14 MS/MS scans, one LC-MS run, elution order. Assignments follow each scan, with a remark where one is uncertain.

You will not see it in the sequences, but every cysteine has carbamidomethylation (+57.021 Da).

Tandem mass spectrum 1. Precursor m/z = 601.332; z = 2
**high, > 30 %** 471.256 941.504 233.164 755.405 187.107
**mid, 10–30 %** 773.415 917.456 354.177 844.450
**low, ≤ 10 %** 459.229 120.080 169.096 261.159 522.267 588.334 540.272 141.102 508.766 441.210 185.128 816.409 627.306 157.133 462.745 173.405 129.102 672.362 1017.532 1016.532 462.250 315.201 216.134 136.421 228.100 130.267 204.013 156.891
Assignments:
y2 187.107
y3 315.201
y6 588.334
y8 773.415
y9 844.450
y10 941.504
y10(2+) 471.256
b2 261.159
y2-H2O 169.096
y8-H2O 755.405
y10-H2O(2+) 462.250
y10-NH3(2+) 462.745
a2 233.164
SK internal 216.134
PAGQ internal 354.177
PAGQS internal 441.210
PAGQSV internal 540.272
F immonium 120.080
Match: FIPAGQSVSKPA
Certainty: almost certain, 99%
Theoretical neutral mass: 1200.6503 Da; Bonds covered: 6 of 11; Residues the ladder does not order: F1-I2, G5-Q6, S7-S9, P11-A12

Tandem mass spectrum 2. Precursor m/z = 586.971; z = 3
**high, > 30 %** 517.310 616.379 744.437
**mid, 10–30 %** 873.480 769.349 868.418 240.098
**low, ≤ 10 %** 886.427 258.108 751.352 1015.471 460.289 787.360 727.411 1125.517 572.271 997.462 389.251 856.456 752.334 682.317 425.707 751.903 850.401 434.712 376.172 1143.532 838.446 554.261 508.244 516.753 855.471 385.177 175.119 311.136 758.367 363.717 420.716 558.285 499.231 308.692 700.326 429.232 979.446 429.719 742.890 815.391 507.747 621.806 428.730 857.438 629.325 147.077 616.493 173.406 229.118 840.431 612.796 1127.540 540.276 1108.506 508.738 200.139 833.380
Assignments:
y1 175.119
y3 389.251
y4 460.289
y5 517.310
y6 616.379
y6(2+) 308.692
y7 744.437
y8 873.480
b2 258.108
b5 572.271
b6 700.326
b7 787.360
b8 886.427
b9 1015.471
b9(2+) 508.244
b10 1143.532
b11(2+) 621.806
y7-NH3 727.411
y7-H2O(2+) 363.717
y8-H2O 855.471
y8-NH3 856.456
y8-NH3(2+) 428.730
y14-NH3(2+) 742.890
b2-H2O 240.098
b3-H2O 311.136
b5-H2O 554.261
b6-H2O 682.317
b7-H2O 769.349
b7-H2O(2+) 385.177
b8-H2O 868.418
b8-H2O(2+) 434.712
b9-H2O 997.462
b9-H2O(2+) 499.231
b10-H2O 1125.517
b11-H2O(2+) 612.796
AK internal 200.139
VE internal 229.118
Match: Q[Deamidated]QAKDQSVEQVGATLR
Certainty: almost certain, 98%
Theoretical neutral mass: 1757.8908 Da; Bonds covered: 11 of 15; Protein: Ketol-acid reductoisomerase (NADP(+)) (ilvC, A0A0D8FW30); Location: 307-322; Residues the ladder does not order: Q1-Q2, A3-D5, T14-L15

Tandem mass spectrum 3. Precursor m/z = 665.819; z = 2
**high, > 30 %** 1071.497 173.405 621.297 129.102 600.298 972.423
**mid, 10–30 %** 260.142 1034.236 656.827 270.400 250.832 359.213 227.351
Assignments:
y9 972.423
y10 1071.497
y11(2+) 600.298
b2 260.142
b3 359.213
b11(2+) 621.297
Match: MKVDESVVTHDA
Certainty: highly likely, 90%
Theoretical neutral mass: 1329.6235 Da; Bonds covered: 4 of 11; Protein: HTH-type transcriptional regulator MhqR (mhqR, A0A0D8FR89); Location: 111-122; Residues the ladder does not order: D4-D11

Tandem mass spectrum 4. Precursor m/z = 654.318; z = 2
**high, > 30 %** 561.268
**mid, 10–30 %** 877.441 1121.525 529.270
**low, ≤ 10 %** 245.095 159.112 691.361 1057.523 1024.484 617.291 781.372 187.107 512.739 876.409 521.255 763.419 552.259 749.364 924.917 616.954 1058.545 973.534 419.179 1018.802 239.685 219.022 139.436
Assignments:
y5 521.255
y7 691.361
y8 877.441
y9 1024.484
y9(2+) 512.739
y10 1121.525
y10(2+) 561.268
b2 187.107
y10-CH4SO 1057.523
y10-CH4SO(2+) 529.270
y10-H2O(2+) 552.259
a2 159.112
PM[Oxidation] internal 245.095
Match: SVPM[Oxidation]WGLSGTEK
Certainty: highly likely, 90%
Theoretical neutral mass: 1306.6227 Da; Bonds covered: 5 of 11; Protein: Uncharacterized protein (FEAC_24950, A0A0D8FU75); Location: 151-162; Residues the ladder does not order: S1-V2, G6-L7, S8-K12

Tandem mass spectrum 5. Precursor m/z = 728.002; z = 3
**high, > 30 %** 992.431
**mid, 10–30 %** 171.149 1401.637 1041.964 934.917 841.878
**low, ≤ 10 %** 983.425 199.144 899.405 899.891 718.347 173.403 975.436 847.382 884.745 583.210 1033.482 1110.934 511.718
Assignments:
y6 718.347
y7 847.382
y8 975.436
y12 1401.637
y15(2+) 841.878
y16(2+) 899.405
y17(2+) 934.917
y18(2+) 992.431
y19(2+) 1041.964
b2 199.144
y18-H2O(2+) 983.425
a2 171.149
Match: VVDADGSHPDLTQEEADLDR
Certainty: highly likely, 90%
Theoretical neutral mass: 2180.9822 Da; Bonds covered: 9 of 19; Protein: Copper-sensing transcriptional repressor CsoR (csoR, A0A0D8FYY4); Location: 15-34; Residues the ladder does not order: G6-H8, P9-T12, E15-R20

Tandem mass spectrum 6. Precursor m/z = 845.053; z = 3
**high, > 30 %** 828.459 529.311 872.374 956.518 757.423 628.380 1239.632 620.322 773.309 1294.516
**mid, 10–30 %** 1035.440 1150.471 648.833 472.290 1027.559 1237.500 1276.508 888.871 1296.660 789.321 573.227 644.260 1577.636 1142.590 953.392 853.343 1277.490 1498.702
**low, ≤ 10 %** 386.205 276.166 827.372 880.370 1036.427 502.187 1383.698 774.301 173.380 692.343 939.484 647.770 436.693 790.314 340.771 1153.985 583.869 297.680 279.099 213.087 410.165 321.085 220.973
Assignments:
y2 276.166
y4 472.290
y5 529.311
y6 628.380
y7 757.423
y8 828.459
y9 956.518
y10 1027.559
y11 1142.590
y12 1239.632
y12(2+) 620.322
y13 1296.660
y13(2+) 648.833
y14 1383.698
y14(2+) 692.343
y15 1498.702
b4 502.187
b5 573.227
b6 644.260
b7 773.309
b8 872.374
b8(2+) 436.693
b9 1035.440
b10 1150.471
b11 1237.500
b12 1294.516
b12(2+) 647.770
b15 1577.636
b15(2+) 789.321
b16(2+) 853.343
b17(2+) 888.871
b18(2+) 953.392
y9-NH3 939.484
b12-H2O 1276.508
PN[Deamidated] internal 213.087
YD internal 279.099
Match: GCHFAAEVYDSGPN[Deamidated]AQAEVGPVTR
Certainty: almost certain, 98%
Theoretical neutral mass: 2532.1340 Da; Bonds covered: 18 of 23; Protein: Leucine-binding protein domain-containing protein (FEAC_21700, A0A0D8FSZ8); Location: 186-209; Residues the ladder does not order: G1-F4, P21-V22, T23-R24

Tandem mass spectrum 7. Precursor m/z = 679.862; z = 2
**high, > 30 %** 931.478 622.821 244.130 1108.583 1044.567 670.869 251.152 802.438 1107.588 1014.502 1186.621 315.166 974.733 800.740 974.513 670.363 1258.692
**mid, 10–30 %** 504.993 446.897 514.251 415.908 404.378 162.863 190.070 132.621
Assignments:
y7 802.438
y8 931.478
y9 1044.567
y11 1186.621
b3 244.130
b4 315.166
parent-H2O(2+) 670.869
Match: TAAALEQ[Deamidated]LDQVAK
Certainty: about even, 55%
Other contenders: TAAALEQLDQ[Deamidated]VAK (less likely, 30%); anything else (less likely, 15%)
These differ only in where the modification sits.
Protein: Heat-inducible transcription repressor HrcA (hrcA, A0A0D8FRV1); Location: 261-273

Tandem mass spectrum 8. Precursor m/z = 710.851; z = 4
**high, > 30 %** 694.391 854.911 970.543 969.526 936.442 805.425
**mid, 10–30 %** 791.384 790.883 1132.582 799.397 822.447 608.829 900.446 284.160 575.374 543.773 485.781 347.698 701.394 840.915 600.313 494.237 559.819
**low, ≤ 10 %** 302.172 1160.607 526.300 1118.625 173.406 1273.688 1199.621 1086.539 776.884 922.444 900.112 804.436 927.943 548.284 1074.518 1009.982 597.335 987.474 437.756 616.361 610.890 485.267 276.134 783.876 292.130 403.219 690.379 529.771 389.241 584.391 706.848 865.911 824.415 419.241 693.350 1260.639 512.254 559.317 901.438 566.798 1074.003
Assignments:
y3 389.241
y4 526.300
y5 597.335
y6 694.391
y6(2+) 347.698
y7 822.447
y8 969.526
y8(2+) 485.267
y9 1132.582
y9(2+) 566.798
y10 1260.639
y21(3+) 900.112
b9 987.474
b9(2+) 494.237
b10 1086.539
b10(2+) 543.773
b11 1199.621
b11(2+) 600.313
b13(2+) 790.883
b14(2+) 854.911
b15(2+) 936.442
b16(2+) 1009.982
b17(2+) 1074.003
y7-H2O 804.436
y7-NH3 805.425
y7-NH3(2+) 403.219
b15-NH3(2+) 927.943
FQ internal 276.134
YQ internal 292.130
PAHL internal 419.241
PAHLE internal 548.284
b13(2+) M+1 791.384
y21(3+) M+1 900.446
Match: AAEVNHHLDVLW[Dioxidation]YQYFQPAHLEK
Certainty: more likely than not, 80%
Other contenders: anything else (less likely, 20%)

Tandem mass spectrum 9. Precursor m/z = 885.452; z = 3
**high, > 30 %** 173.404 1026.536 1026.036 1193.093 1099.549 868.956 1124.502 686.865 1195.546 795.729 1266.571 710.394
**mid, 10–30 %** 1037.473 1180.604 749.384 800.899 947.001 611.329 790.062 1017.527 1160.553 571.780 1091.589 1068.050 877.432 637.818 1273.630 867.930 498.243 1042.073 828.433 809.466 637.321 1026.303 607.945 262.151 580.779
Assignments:
y4 498.243
y5 611.329
y6 710.394
y7 809.466
y10 1180.604
y16(2+) 868.956
y18(2+) 947.001
y20(2+) 1026.036
y21(2+) 1099.549
b13 1273.630
y20-NH3(2+) 1017.527
y20(2+) M+1 1026.536
Match: VAVWM[Oxidation]GTGVGGLESLENQVVIGHER picked at isotope +1
Certainty: highly likely, 90%
Theoretical neutral mass: 2652.3330 Da; Bonds covered: 10 of 24; Protein: 3-oxoacyl-[acyl-carrier-protein] synthase 2 (fabF2, A0A0D8FRM2); Location: 94-118; Residues the ladder does not order: V1-W4, G6-T7, G8-V9, G10-E13, S14-L15, E16-Q18, G22-R25

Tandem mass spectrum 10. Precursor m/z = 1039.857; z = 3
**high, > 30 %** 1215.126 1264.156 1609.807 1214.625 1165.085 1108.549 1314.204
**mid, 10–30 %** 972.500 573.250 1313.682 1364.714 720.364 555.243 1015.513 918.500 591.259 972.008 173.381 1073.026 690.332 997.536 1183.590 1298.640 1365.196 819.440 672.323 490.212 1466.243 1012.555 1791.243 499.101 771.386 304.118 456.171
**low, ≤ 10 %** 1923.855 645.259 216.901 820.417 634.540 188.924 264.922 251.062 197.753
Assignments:
y9 997.536
y11 1183.590
y12 1298.640
y15 1609.807
y18(2+) 972.008
y19(2+) 1015.513
y20(2+) 1073.026
y21(2+) 1108.549
y22(2+) 1165.085
y23(2+) 1214.625
y24(2+) 1264.156
y25(2+) 1313.682
b3 304.118
b6 591.259
b7 690.332
b6-H2O 573.250
b7-H2O 672.323
b8-H2O 771.386
y23(2+) M+1 1215.126
Match: STDSTVVVLADSPHVPLTN[Deamidated]ADSTYLTGLSR
Certainty: highly likely, 90%
Theoretical neutral mass: 3116.5514 Da; Bonds covered: 13 of 29; Protein: Membrane transport protein mmpL8 (mmpL8, A0A0D8FY34); Location: 68-97; Residues the ladder does not order: S1-D3, S4-T5, P13-V15, P16-T18, A20-D21, S22-R30

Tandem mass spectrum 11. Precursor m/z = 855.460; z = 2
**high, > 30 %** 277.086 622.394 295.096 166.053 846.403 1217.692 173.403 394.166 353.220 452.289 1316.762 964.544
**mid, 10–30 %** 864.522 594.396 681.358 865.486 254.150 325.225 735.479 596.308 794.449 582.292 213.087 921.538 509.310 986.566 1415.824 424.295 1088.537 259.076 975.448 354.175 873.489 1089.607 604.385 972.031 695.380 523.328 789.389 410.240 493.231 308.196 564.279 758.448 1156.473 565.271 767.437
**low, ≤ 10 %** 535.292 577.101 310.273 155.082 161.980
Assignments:
y1 166.053
y2 295.096
y3 394.166
y4 493.231
y7 789.389
y8 846.403
y9 975.448
y10 1088.537
b2 155.082
b3 254.150
b4 353.220
b5 452.289
b6 509.310
b7 622.394
b8 735.479
b9 864.522
b10 921.538
b13 1217.692
b14 1316.762
b15 1415.824
y2-H2O 277.086
b7-H2O 604.385
a4 325.225
a5 424.295
a7 594.396
Match: GPVVVGIIEGPAQVVEM[Oxidation]
Certainty: almost certain, 99%
Theoretical neutral mass: 1708.9070 Da; Bonds covered: 13 of 16; Protein: Nucleoside diphosphate kinase (ndk, A0A0D8FYY3); Location: 68-84; Residues the ladder does not order: G1-P2, P11-Q13

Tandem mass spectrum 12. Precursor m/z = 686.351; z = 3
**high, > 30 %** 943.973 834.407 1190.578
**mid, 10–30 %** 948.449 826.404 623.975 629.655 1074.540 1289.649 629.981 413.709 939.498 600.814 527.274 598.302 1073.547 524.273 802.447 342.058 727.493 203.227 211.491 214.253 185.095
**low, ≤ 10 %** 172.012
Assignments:
y4 524.273
y6 834.407
y7 948.449
y9 1190.578
y10 1289.649
y15(2+) 943.973
y15(3+) 629.655
PISHY internal 598.302
Match: GIPISHYVELNFYTFEK
Certainty: highly likely, 90%
Theoretical neutral mass: 2056.0306 Da; Bonds covered: 6 of 16; Protein: Putative transcriptional regulator YvhJ (yvhJ, A0A0D8FXJ1); Location: 174-190; Residues the ladder does not order: G1-I2, P3-Y7, E9-L10, F12-Y13, T14-K17

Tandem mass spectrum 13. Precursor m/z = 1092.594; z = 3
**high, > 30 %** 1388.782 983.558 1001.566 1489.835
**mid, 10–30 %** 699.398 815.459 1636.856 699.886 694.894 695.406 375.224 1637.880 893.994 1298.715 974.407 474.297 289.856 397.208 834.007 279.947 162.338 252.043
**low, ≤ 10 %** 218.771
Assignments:
y3 375.224
y4 474.297
y12 1388.782
y12(2+) 694.894
y13 1489.835
y14 1636.856
b8 815.459
b10 1001.566
b13 1298.715
b10-H2O 983.558
parent(2+) 1637.880
VPAE internal 397.208
Match: LPFATTLASVPAEVIQM[Oxidation]TPTNLQLTFVIDK picked at isotope +1
Certainty: highly likely, 90%
Theoretical neutral mass: 3273.7571 Da; Bonds covered: 8 of 29; Protein: Cell shape-determining protein MreC (mreC, A0A0D8FXX3); Location: 109-138; Residues the ladder does not order: L1-A8, S9-V10, P11-E13, V14-Q16, P19-F26, I28-K30

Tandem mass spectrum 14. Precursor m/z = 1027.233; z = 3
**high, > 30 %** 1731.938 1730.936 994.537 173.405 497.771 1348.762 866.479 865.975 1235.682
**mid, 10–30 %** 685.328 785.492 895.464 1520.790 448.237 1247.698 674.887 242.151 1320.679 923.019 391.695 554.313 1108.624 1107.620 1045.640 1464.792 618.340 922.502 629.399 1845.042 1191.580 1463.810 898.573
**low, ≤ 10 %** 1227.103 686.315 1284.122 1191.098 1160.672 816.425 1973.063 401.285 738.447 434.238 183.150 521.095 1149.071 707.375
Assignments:
y3 401.285
y5 629.399
y7 785.492
y8 898.573
y9 1045.640
y10 1160.672
y11 1247.698
y14 1520.790
y16 1730.936
y16(2+) 865.975
y17(2+) 922.502
b6 685.328
b7(2+) 391.695
b8 895.464
b8(2+) 448.237
b9 994.537
b9(2+) 497.771
b10 1107.620
b10(2+) 554.313
b11 1235.682
b11(2+) 618.340
b12 1348.762
b12(2+) 674.887
IQ internal 242.151
y16(2+) M+1 866.479
b10 M+1 1108.624
y16 M+1 1731.938
Match: DRLDANPLVIQLPIGSESDFLGVIDLLR picked at isotope +1
Certainty: almost certain, 99%
Theoretical neutral mass: 3077.6761 Da; Bonds covered: 15 of 27; Protein: Elongation factor G (fusA2, A0A0D8FXL9); Location: 155-182; Residues the ladder does not order: D1-N6, P13-I14, G15-E17, G22-V23, I24-D25, L26-R28

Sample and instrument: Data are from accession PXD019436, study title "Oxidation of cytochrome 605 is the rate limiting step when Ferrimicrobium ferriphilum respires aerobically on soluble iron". The sample material stems from Ferrimicrobium acidiphilum DSM 19497. Recorded for this sample: strain: DSM 19497; material: cells. Digested with trypsin. Tandem mass spectra were obtained on Orbitrap Fusion by means of HCD fragmentation.